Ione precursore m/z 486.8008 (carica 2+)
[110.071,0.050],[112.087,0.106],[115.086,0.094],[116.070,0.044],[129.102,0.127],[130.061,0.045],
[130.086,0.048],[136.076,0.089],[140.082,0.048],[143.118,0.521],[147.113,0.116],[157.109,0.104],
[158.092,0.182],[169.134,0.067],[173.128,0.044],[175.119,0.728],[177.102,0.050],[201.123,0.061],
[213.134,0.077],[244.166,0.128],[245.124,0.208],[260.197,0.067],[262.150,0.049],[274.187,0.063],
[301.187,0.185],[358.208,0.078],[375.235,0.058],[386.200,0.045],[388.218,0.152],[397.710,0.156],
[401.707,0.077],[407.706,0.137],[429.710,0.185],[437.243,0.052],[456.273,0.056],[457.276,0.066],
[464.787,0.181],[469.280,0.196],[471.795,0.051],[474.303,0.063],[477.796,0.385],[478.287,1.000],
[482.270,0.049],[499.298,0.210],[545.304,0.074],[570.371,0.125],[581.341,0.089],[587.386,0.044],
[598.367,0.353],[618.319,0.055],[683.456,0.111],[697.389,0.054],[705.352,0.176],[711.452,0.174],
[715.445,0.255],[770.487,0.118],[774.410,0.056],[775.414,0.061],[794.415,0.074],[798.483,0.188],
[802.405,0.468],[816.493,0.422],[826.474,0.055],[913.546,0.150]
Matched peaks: y1 at 175.119; y2 at 262.150; y3 at 375.235; y4 at 474.303; y5 at 587.386; y7 at 715.445; y8 at 816.493; b5 at 499.298; b6 at 598.367; b7 at 711.452; b8 at 798.483; y1-H2O at 157.109; y1-NH3 at 158.092; y2-NH3 at 245.124; y3-NH3 at 358.208; y4-NH3 at 457.276; b5-NH3 at 482.270; b6-NH3 at 581.341; a6 at 570.371; a7 at 683.456; a8 at 770.487; p-H2O^2 at 477.796; p-NH3^2 at 478.287; int. LS-CO at 173.128; int. LS at 201.123; imm R-NH3 at 112.087
Candidate peptides:
1. RTGALVLSR - 0.99
Formula: C41H77N15O12 | Calculated mass: 971.5876 Da | Precursor mass error: -0.6 ppm | Species: Homo sapiens | Residues whose order the peaks leave open: G3-A4

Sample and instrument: Sampled organism(s): Homo sapiens. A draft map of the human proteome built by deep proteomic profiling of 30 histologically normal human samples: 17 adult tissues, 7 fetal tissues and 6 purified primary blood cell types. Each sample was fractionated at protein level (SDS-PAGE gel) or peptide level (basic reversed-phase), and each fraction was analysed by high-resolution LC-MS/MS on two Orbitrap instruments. Conditions of this sample: clinical group: histologically normal; time: adult; material: natural killer cells; extract: SDS-PAGE gel protein fractionation; method: gel fractionation, LTQ Orbitrap Elite; fraction: 05. Protein cleavage by trypsin. Peptides were fragmented with HCD.